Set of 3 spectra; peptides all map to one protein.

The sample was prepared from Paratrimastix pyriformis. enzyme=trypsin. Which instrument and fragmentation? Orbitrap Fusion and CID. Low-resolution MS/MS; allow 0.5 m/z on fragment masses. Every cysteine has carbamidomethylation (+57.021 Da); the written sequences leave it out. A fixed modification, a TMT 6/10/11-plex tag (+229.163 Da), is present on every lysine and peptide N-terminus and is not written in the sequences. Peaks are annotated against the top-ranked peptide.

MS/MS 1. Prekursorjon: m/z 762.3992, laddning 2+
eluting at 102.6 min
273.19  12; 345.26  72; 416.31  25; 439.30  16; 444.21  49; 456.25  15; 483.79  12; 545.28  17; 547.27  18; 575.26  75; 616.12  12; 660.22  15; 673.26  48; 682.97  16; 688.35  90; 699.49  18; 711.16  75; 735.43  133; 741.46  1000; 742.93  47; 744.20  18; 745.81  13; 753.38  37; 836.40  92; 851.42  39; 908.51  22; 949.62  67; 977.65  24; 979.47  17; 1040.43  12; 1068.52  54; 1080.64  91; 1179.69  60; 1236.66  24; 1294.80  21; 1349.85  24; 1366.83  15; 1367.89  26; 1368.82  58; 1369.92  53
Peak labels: 345.26 b1 | 416.31 a2 | 444.21 b2 | 456.25 y4 | 575.26 b3 | 673.26 y6 | 688.35 b4 | 753.38 p-H2O++ | 836.40 y7 | 851.42 b5 | 908.51 b6 | 949.62 y8 | 1068.52 b7 | 1080.64 y9 | 1179.69 y10 | 1236.66 b9 | 1349.85 b10
Proposed sequence: DVMIYGCPALR
Assignment confidence: 99%

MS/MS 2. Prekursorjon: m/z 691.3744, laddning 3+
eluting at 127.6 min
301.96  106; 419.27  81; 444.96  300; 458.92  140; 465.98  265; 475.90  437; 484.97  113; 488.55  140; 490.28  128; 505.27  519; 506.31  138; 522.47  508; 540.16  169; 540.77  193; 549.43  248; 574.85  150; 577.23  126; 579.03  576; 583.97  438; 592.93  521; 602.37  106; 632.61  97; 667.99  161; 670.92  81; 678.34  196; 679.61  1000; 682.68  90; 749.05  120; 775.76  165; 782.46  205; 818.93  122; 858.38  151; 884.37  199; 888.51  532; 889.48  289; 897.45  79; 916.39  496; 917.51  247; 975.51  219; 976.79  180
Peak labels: 419.27 y3 | 444.96 y8++ | 488.55 y9++ | 490.28 y4 | 505.27 b3 | 506.31 b3 13C | 549.43 b9++ | 577.23 y5 | 583.97 b10-H2O++ | 592.93 b10++ | 602.37 b4 | 632.61 b11-H2O++ | 678.34 y6 | 884.37 b16++ | 888.51 y8 | 889.48 y8 13C | 897.45 b7 | 975.51 y9
Proposed sequence: FGAPPPTAESPLTSALMR
Assignment confidence: 99%

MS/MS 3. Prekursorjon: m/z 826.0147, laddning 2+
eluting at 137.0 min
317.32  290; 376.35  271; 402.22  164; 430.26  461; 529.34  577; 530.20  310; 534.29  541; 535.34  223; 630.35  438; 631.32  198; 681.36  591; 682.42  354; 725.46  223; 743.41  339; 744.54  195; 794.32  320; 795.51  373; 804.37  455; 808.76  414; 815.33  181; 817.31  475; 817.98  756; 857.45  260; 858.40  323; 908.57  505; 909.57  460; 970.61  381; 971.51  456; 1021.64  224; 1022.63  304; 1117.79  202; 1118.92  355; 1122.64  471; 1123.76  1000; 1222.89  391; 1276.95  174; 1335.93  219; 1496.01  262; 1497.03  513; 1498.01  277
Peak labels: 317.32 b1 | 376.35 y1 | 402.22 a2 | 430.26 b2 | 529.34 b3 | 534.29 y3 | 535.34 y3 13C | 630.35 b4 | 631.32 b4 13C | 681.36 y4 | 725.46 b5-H2O | 743.41 b5 | 744.54 b5 13C | 794.32 y5 | 817.31 p-H2O++ | 817.98 p-NH3++ | 857.45 b6 | 908.57 y6 | 970.61 b7 | 1021.64 y7 | 1117.79 b8 | 1122.64 y8
Proposed sequence: SLVTLNLFGTK
Assignment confidence: 99%

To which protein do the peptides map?
USP domain-containing protein (PAPYR_7907, A0ABQ8UIY8).